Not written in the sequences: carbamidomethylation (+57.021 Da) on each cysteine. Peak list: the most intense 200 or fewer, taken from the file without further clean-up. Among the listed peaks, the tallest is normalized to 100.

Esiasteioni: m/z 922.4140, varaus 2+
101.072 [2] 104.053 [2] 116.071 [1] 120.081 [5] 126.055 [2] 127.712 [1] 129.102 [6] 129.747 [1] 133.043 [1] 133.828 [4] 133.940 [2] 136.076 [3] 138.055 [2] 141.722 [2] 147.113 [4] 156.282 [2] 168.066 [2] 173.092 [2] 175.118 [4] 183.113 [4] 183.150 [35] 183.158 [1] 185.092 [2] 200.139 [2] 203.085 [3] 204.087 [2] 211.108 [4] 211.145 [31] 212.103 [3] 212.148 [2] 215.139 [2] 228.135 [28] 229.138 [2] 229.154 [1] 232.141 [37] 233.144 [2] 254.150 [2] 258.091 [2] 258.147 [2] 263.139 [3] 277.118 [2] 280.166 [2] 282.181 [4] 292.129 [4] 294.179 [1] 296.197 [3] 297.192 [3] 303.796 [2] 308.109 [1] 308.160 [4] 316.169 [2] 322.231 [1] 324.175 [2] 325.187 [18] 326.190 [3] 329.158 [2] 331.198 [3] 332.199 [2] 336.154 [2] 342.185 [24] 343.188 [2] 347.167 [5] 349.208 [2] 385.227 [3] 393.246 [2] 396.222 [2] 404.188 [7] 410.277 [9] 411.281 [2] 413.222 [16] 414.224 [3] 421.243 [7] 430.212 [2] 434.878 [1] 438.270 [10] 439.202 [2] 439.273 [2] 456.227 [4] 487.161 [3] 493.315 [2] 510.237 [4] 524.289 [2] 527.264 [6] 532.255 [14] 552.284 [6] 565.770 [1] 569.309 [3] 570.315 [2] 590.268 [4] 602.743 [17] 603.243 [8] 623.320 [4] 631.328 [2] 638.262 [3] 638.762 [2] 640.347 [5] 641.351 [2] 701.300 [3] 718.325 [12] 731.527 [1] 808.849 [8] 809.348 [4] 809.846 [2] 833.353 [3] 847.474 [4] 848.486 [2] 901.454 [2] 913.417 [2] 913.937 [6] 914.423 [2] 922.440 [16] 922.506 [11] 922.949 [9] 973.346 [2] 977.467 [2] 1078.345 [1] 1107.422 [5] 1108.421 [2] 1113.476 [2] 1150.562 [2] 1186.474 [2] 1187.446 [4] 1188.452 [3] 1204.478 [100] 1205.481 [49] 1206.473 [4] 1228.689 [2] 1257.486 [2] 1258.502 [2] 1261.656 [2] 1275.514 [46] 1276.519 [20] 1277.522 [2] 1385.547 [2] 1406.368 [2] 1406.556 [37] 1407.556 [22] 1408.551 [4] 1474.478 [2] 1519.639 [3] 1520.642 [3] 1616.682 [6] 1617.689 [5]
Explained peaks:
ion	m/z
y1 +R	175.118
y2 +G	232.141
y3 +N[+0.9840]	347.167
y4 +G	404.188
y5 +W	590.268
y6 +Q	718.325
y7 +D	833.353
y9 +CN	1107.422
y10 +P	1204.478
y10++	602.743
y11 +A	1275.514
y11++	638.262
y12 +M	1406.556
y13 +I	1519.639
y14 +P	1616.682
y14++	808.849
b2 +LN	228.135
b3 +P	325.187
b4 +I	438.270
b5 +M	569.309
b6 +A	640.347
y3-H2O	329.158
y6-NH3	701.300
y10-H2O	1186.474
y10-NH3	1187.446
b2-NH3	211.108
b3-NH3	308.160
b4-NH3	421.243
b5-NH3	552.284
b6-NH3	623.320
a2	200.139
a3	297.192
a4	410.277
int(PI-CO)	183.150
int(MA)	203.085
int(PI)	211.145
int(NP)	212.103
int(PC)	258.091
int(IMA)	316.169
int(PIM)	342.185
int(PIMA)	413.222
int(NPIM)	456.227
int(PCND)	487.161
imm Q	101.072
imm M	104.053
imm C(cam)	133.043
int(PI) M+1	212.148
b2 M+1	229.138
y2 M+1	233.144
b3 M+1	326.190
int(PIM) M+1	343.188
a4 M+1	411.281
int(PIMA) M+1	414.224
b4 M+1	439.273
b5 M+1	570.315
y10++ M+1	603.243
y11++ M+1	638.762
b6 M+1	641.351
y14++ M+1	809.348
y14++ M+2	809.846
y9 M+1	1108.421
y10-NH3 M+1	1188.452
y10 M+1	1205.481
y11 M+1	1276.519
y11 M+2	1277.522
y12 M+1	1407.556
y12 M+2	1408.551
y13 M+1	1520.642
y14 M+1	1617.689
Interpretation: LNPIMAPCNDQWGN[+0.9840]GR, 0.99
Modified residues: deamidation on N14; Monoisotopic mass: 1842.8141 Da; Error: -0.4 ppm; Bonds covered: 13 of 15; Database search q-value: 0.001; Neutral mass: 1842.813 Da; Order taken from the database: L1-N2, C8-N9

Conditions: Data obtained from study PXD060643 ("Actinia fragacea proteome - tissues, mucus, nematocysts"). The sample is from Actinia fragacea. Recorded for this sample: extract: SDT buffer protein extract, trypsin digest. Digestion was done with trypsin. Mass spectrometer Q Exactive HF, fragmentation HCD.